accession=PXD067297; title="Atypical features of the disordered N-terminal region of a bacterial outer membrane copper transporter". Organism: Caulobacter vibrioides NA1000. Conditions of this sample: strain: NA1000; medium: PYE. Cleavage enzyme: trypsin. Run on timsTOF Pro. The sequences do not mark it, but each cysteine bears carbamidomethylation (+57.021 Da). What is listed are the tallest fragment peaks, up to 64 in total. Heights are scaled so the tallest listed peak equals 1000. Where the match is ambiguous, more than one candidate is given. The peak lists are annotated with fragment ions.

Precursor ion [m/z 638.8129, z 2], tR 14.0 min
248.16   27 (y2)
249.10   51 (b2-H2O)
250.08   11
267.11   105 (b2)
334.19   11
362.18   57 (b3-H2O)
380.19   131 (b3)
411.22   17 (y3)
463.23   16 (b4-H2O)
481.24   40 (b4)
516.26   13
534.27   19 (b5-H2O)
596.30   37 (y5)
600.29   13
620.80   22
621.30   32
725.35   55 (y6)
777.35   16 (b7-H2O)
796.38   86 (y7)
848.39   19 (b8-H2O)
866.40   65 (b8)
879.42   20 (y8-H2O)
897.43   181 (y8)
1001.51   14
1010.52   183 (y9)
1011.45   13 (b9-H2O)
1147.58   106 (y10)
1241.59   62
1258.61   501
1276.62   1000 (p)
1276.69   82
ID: EHLTAENAYTK
Est. probability: 0.99
Next best: none found
Monoisotopic mass: 1275.6095 Da
Bonds covered: 8 of 10
Protein match: Protease II PtrB (ptrB, A0A0H3C724)
Protein's organism: Caulobacter vibrioides
Neutral mass: 1275.611 Da
Order taken from the database: N7-A8, T10-K11